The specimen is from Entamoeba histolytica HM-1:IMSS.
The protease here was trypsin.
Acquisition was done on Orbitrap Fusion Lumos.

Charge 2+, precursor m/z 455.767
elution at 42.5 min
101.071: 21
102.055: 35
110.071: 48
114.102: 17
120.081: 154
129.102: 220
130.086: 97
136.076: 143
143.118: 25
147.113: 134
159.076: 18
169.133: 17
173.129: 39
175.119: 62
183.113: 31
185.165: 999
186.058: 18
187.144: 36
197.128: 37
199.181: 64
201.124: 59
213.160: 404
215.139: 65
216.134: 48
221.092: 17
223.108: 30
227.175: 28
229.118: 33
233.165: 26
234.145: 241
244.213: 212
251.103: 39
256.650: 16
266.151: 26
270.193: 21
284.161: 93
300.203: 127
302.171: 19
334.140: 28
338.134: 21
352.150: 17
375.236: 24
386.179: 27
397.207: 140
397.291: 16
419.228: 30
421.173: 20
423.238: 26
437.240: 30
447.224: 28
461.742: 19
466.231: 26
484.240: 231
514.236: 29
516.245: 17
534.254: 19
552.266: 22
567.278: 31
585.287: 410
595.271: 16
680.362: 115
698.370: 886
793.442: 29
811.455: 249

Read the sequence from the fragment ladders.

For the precursor at m/z 455.767 in charge state 2+, the neutral mass is 909.519 Da.

From the C-terminus, the y series, with water plus one proton (19.018) as its origin:
y1 147.113: +128.095 = K
y2 234.145: +87.032 = S
y3 397.207: +163.062 = Y
y4 484.240: +87.033 = S
y5 585.287: +101.047 = T
y6 698.370: +113.083 = L/I
y7 811.455: +113.085 = L/I
Beyond the last y ion, up to the whole peptide (MH+): 99.07 = V

The matching peptide is VLLTSYSK; 909.517 Da is its calculated mass. The ladders do not distinguish L from I.

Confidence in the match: secure
Peak identities:
m/z 129.102: y1-H2O
m/z 130.086: y1-NH3
m/z 136.076: imm Y
m/z 147.113: y1
m/z 185.165: a2
m/z 187.144: internal LT-CO
m/z 197.128: internal LT-H2O
m/z 199.181: internal LL-CO
m/z 213.160: b2
m/z 215.139: internal LT
m/z 216.134: y2-H2O
m/z 223.108: internal SY-CO
m/z 227.175: internal LL
m/z 234.145: y2
m/z 251.103: internal SY
m/z 284.161: internal LTS-H2O
m/z 302.171: internal LTS
m/z 334.140: internal TSY-H2O
m/z 338.134: internal SYS
m/z 352.150: internal TSY
m/z 397.207: y3
m/z 466.231: y4-H2O
m/z 484.240: y4
m/z 567.278: y5-H2O
m/z 585.287: y5
m/z 680.362: y6-H2O
m/z 698.370: y6
m/z 793.442: y7-H2O
m/z 811.455: y7